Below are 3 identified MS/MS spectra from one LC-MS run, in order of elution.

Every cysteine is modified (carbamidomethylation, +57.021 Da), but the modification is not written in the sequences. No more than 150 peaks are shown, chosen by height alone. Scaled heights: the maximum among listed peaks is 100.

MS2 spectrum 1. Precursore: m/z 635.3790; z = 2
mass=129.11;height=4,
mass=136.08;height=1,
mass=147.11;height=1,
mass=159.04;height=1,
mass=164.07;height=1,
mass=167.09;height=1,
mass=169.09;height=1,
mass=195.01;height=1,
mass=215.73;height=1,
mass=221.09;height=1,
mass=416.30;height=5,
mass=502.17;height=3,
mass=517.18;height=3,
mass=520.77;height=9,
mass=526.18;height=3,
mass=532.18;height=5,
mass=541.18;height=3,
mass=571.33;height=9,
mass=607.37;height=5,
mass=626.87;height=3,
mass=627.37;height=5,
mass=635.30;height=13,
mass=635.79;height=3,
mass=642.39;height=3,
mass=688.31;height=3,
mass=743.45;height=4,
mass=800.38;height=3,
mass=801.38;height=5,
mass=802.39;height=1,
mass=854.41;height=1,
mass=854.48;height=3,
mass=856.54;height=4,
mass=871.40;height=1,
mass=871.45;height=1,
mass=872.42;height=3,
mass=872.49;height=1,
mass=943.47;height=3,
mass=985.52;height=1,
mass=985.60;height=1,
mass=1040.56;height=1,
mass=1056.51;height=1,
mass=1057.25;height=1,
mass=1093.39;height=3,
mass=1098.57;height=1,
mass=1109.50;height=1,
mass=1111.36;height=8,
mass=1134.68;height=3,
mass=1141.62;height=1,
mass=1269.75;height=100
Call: KGVEITPELRK (good)
Intensity explained: 13%; Bond coverage: 6 of 10; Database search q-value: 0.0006; Neutral mass: 1268.743 Da
Assignments:
147.11 → y(1)
416.30 → y(3)
642.39 → y(5)
743.45 → y(6)
856.54 → y(7)
571.33 → y(10)++
854.48 → b(8)
169.09 → b(2)-NH3
626.87 → parent-NH3++

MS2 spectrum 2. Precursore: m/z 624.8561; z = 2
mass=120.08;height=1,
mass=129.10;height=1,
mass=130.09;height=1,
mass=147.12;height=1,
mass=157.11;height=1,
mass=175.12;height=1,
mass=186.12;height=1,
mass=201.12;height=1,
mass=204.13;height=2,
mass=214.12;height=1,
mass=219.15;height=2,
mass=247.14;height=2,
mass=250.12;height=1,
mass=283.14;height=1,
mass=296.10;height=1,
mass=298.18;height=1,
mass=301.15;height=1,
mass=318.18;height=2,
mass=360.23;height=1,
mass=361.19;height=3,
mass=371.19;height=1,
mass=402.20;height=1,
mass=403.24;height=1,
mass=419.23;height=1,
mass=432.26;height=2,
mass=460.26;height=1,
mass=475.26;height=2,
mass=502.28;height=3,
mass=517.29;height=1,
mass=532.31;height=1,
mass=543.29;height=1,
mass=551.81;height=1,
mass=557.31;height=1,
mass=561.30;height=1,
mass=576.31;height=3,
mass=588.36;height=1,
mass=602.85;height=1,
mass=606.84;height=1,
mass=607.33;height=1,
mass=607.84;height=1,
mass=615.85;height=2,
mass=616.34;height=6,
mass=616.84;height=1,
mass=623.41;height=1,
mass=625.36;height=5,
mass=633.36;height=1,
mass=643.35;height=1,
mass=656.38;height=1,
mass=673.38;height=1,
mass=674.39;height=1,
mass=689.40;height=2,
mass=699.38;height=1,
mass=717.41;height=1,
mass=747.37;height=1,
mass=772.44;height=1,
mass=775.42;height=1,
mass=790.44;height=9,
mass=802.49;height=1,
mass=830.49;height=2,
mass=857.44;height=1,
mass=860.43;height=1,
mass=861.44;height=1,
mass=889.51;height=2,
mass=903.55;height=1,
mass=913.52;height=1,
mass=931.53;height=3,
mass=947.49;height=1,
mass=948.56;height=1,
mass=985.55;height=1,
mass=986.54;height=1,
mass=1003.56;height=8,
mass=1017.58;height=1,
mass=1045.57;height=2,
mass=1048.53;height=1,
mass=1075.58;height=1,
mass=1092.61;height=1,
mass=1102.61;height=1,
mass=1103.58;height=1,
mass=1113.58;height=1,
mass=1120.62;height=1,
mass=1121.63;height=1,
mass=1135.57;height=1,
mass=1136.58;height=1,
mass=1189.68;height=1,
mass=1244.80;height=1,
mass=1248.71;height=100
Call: RFVNVTLTNGK (good)
Intensity explained: 66%; Bond coverage: 9 of 10; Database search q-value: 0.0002; Neutral mass: 1247.698 Da
Assignments:
204.13 → y(2)
318.18 → y(3)
419.23 → y(4)
532.31 → y(5)
633.36 → y(6)
1092.61 → y(10)
403.24 → b(3)
517.29 → b(4)
616.34 → b(5)
717.41 → b(6)
830.49 → b(7)
931.53 → b(8)
1045.57 → b(9)
1102.61 → b(10)
551.81 → b(10)++
129.10 → y(1)-H2O
130.09 → y(1)-NH3
301.15 → y(3)-NH3
402.20 → y(4)-NH3
1075.58 → y(10)-NH3
699.38 → b(6)-H2O
913.52 → b(8)-H2O
543.29 → b(10)-NH3++
802.49 → a(7)
1017.58 → a(9)
615.85 → parent-H2O++
1248.71 → parent
120.08 → immonium F

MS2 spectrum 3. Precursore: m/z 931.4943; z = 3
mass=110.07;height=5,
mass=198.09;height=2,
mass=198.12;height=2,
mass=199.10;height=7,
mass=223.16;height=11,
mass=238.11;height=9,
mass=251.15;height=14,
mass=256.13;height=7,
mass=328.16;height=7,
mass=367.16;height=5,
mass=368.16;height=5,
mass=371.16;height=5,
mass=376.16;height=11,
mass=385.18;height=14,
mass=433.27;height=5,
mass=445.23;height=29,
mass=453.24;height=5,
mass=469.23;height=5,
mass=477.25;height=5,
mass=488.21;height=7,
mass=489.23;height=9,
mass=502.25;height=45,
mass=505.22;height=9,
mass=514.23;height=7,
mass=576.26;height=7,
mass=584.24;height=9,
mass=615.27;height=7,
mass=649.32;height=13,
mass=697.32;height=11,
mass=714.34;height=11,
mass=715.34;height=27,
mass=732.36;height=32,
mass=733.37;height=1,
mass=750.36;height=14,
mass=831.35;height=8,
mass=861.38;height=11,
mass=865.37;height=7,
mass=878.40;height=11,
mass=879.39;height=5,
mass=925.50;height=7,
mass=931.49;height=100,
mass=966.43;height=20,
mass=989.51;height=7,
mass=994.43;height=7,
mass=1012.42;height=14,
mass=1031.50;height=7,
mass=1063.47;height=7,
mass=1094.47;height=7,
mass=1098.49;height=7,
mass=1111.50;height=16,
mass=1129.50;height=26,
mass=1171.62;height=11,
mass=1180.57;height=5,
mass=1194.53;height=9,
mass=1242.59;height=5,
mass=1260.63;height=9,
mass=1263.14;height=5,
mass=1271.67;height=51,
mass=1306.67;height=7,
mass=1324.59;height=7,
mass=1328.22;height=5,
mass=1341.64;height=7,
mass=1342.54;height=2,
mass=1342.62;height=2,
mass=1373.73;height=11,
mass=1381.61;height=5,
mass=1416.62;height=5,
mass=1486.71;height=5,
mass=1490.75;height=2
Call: HITVIQEQIDELLTKDEAGIEQAAK (good)
Intensity explained: 29%; Bond coverage: 6 of 24; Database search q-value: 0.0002; Neutral mass: 2791.461 Da
Assignments:
1031.50 → y(10)
1373.73 → y(13)
1171.62 → y(21)++
1271.67 → y(23)++
1328.22 → y(24)++
251.15 → b(2)
1306.67 → b(11)
223.16 → a(2)
925.50 → parent-H2O+++
931.49 → parent+++
110.07 → immonium H
Likely co-fragmented peptide: GSVNFNIYSETFGPTEV (2+), giving y(4) 445.23, y(5) 502.25, y(10) 1129.50, y(11) 1242.59

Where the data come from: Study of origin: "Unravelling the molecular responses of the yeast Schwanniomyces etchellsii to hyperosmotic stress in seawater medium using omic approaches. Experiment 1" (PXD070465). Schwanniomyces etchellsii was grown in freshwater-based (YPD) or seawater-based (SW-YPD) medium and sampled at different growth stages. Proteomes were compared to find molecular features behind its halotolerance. Recorded for this sample: organism: Schwanniomyces etchellsii; strain: CECT 11406; material: yeast cells. Proteins were proteolysed with trypsin. Source instrument: TripleTOF 6600+.